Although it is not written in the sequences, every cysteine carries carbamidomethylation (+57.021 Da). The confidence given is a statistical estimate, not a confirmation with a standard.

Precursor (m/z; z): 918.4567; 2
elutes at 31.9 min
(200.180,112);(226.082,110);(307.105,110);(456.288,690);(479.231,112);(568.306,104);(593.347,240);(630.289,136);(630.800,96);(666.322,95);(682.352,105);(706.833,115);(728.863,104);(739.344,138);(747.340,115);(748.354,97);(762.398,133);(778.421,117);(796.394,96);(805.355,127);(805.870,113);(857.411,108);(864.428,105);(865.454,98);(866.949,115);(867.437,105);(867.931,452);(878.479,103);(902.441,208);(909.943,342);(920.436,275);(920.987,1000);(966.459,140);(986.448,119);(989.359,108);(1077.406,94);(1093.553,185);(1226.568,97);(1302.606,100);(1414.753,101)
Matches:
1. LLDQCIQDQEHPAIR: 90%
Theoretical neutral mass: 1834.8996 Da
Mass error: -0.4 ppm
Backbone bonds with an ion: 7 of 14
From protein: Ran-binding protein 6 (RANBP6, O60518)
Location: 184-198
Species: Homo sapiens
Observed mass: 1834.899 Da
Labelled peaks:
456.288: y4
593.347: y5
630.289: b5
739.344: b12++
805.355: y13++
909.943: precursor-NH3++
986.448: b8
1093.553: y9

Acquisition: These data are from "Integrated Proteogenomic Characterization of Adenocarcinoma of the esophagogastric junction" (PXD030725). The analysed material came from Homo sapiens. Sample conditions: material: esophagogastric junction tissue. The sample was digested using trypsin. MS instrument: autoflex.